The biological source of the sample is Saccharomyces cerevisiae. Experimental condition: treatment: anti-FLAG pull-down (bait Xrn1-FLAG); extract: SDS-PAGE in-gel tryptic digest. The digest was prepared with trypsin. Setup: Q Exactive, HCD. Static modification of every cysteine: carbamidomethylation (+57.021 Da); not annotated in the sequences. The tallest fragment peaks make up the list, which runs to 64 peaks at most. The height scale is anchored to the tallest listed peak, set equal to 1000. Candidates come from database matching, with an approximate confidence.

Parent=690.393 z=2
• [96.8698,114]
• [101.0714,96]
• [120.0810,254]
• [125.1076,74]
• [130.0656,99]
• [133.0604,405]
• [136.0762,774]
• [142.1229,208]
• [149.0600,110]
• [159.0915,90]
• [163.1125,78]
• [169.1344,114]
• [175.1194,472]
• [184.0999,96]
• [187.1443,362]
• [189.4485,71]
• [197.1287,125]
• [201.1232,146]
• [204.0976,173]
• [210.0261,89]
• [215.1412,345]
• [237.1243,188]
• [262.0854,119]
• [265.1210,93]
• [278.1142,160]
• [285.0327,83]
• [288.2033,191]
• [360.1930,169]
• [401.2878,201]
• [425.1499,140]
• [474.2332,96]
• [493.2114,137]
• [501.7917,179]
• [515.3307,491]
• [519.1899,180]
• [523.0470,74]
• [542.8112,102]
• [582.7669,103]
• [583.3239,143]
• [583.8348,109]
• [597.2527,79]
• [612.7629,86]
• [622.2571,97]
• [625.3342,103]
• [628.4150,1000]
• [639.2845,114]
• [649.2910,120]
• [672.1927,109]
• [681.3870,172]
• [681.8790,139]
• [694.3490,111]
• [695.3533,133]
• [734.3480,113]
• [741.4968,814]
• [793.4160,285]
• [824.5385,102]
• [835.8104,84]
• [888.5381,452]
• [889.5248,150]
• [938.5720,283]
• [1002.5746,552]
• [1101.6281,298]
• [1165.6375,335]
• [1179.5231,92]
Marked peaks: 175.1194: y1, 288.2033: y2, 401.2878: y3, 515.3307: y4, 628.4150: y5, 741.4968: y6, 888.5381: y7, 1002.5746: y8, 501.7917: y8++, 1165.6375: y9, 583.3239: y9++, 215.1412: b2, 639.2845: b5, 824.5385: y7-CH4SO, 625.3342: y10-NH3++, 197.1287: b2-H2O, 360.1930: b3-H2O, 474.2332: b4-H2O, 622.2571: b5-NH3, 734.3480: b6-H2O, 187.1443: a2, 681.3870: prec-H2O++, 681.8790: prec-NH3++, 237.1243: internal TY-CO, 262.0854: internal NM(+15.99), 265.1210: internal TY, 278.1142: internal YN, 425.1499: internal YNM(+15.99), 136.0762: imm. Y
Leading candidate: LTYNM(+15.99)ILNLLR, 0.99
Chemical formula: C62H106N16O17S; Calculated monoisotopic mass: 1378.7643 Da; Matched intensity: 63%; Bonds covered: 9 of 10; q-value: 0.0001; Source protein: Antiviral helicase SKI2 (SKI2, P35207); Protein positions: 806-816; Organism: Saccharomyces cerevisiae; Measured neutral mass: 1378.771 Da; Residues the ladder does not order: L1-T2